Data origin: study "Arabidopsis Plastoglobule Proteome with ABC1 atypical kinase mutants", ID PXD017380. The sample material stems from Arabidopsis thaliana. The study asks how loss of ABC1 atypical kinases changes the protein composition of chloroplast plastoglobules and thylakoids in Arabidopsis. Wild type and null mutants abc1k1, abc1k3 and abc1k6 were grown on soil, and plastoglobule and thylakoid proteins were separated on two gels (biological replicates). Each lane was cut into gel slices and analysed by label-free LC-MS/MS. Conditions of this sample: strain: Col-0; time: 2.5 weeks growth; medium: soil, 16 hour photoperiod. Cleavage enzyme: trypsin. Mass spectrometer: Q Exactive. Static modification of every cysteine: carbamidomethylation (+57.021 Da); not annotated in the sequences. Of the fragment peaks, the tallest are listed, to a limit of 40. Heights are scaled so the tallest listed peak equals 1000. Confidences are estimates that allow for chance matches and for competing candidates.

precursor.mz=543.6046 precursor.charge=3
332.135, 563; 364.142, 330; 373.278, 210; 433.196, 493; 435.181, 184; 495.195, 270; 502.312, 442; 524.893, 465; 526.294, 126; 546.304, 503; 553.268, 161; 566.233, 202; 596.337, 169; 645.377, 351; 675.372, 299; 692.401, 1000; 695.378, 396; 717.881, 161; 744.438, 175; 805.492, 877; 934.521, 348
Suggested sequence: MAEYAEELW(+3.99)ELLK (85%)
Modifications: oxidation to kynurenine on W9; Molecular formula: C74H113N15O24S; Monoisotopic mass: 1627.7804 Da; Mass error: +7.1 ppm; Explained intensity: 49%; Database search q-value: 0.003; Residues the ladder does not order: M1-E3, W9-E10, L11-K13
Peak labels:
ion	m/z
y_3 +LLK	373.278
y_5 +W(+3.99)E	692.401
y_6 +L	805.492
y_7 +E	934.521
b_3 +MAE	332.135
b_4 +Y	495.195
b_5 +A	566.233
y_5-NH3	675.372